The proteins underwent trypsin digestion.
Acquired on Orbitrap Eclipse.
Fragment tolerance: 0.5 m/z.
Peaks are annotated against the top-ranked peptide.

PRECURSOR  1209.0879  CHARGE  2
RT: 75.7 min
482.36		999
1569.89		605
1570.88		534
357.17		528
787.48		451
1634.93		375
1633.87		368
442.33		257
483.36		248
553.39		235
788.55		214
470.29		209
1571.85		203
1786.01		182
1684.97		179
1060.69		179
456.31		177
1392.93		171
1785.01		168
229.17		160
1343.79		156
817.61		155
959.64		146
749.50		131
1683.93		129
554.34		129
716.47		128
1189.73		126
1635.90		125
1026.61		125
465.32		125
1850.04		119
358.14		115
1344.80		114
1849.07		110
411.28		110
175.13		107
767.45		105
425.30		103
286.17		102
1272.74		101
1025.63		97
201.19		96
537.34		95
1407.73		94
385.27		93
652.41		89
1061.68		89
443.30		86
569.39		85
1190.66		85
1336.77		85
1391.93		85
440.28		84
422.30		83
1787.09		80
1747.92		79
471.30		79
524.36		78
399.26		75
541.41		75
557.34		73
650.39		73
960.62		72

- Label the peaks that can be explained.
  175.13,y1
357.17,b4
358.14,b4 isotope
385.27,y3
442.33,a5
465.32,y4-NH3
470.29,b5
471.30,b5 isotope
482.36,y4
483.36,y4 isotope
541.41,a6
553.39,y5
569.39,b6
652.41,b7-H2O
716.47,y6
767.45,b8-NH3
787.48,y7
788.55,y7 isotope
817.61,y15^2+
959.64,y9
960.62,y9 isotope
1060.69,y10
1061.68,y10 isotope
1189.73,y11
1190.66,y11 isotope
1336.77,y12
1407.73,y13
1633.87,y15
1634.93,y15 isotope
1747.92,y16

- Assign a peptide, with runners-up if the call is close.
  AGIDIVTNPEAM(+15.99)ETGDAYAPPIR - confident, 99%

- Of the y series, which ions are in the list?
  y1, y3, y4, y5, y6, y7, y9, y10, y11, y12, y13, y15 and y16.

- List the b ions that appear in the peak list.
  b4, b5 and b6.

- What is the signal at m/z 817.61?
  mz=817.61; ion=y15^2+; description=the last 15 residues (PEAMETGDAYAPPIR), charge 2+